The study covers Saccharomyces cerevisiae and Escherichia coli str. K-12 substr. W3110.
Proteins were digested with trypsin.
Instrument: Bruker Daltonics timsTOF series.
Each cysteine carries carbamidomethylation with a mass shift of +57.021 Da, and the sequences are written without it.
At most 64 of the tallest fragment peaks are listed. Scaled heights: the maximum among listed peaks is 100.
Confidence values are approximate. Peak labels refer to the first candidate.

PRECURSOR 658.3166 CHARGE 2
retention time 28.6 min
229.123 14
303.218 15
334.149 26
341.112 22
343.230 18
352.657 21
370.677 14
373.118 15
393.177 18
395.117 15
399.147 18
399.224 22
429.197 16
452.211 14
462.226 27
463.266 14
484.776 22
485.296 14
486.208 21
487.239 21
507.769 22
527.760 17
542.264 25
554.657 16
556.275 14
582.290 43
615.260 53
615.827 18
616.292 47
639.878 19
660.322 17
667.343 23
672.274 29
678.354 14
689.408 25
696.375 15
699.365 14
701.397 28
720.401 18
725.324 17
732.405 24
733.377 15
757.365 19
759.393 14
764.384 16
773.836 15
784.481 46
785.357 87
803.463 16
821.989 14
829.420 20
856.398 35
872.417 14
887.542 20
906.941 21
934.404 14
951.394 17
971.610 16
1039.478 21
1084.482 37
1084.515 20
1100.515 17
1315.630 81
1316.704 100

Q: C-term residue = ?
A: N, asparagine.

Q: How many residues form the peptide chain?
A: It has 12 residues.

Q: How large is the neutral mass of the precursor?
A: Take the m/z, subtract 1.00728, multiply what remains by 2, and you get 1314.619 Da.

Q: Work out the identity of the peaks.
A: b7 (785.357); parent (1315.630); b5 (615.260); b8 (856.398); b6 (672.274); b4 (486.208); b10 (1084.515); a7 (757.365); b7²⁺ (393.177)

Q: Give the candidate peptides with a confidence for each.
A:
1. HGYQEGIALDVN (confidence 98%)

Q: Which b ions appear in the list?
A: b4, b5, b6, b7, b8 and b10.

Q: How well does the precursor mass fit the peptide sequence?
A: -1.4 ppm, based on a calculated m/z of 658.3175.